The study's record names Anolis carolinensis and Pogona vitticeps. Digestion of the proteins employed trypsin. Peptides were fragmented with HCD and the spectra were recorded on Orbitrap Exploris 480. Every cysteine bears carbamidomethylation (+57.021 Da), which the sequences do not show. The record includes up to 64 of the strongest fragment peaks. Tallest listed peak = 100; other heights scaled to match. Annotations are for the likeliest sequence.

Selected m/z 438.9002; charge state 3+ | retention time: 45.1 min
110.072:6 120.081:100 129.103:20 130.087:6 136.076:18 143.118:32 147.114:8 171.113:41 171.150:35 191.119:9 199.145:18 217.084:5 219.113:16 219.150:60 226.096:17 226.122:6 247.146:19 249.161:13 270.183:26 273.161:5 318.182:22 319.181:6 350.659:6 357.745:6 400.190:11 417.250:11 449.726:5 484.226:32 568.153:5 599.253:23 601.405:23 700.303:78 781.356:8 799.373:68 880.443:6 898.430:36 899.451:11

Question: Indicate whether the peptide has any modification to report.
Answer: Modifications to report: none.

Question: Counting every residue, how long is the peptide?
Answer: Length: 12 residues.

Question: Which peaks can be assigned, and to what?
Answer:
ion	m/z
y4+	484.23
y5+ +D	599.25
y6+ +T	700.30
y6++	350.66
y7+ +V	799.37
y7++	400.19
y8+ +V	898.43
y8++	449.73
b2+ +VF	247.15
b3+ +A	318.18
b4+ +V	417.25
y7-H2O+	781.36
y8-H2O+	880.44
a2+	219.15
int AV-CO	143.12
int AV	171.11
int VV-CO	171.15
int FA-CO	191.12
int VV	199.15
int TD	217.08
int FA	219.11
int AVV	270.18
imm. H	110.07
imm. F	120.08

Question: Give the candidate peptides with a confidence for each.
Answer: VFAVVVTDGRHD 99%

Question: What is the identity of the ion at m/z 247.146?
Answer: Assignment for m/z 247.146: b2+, i.e. the first 2 residues (VF), charge 1+.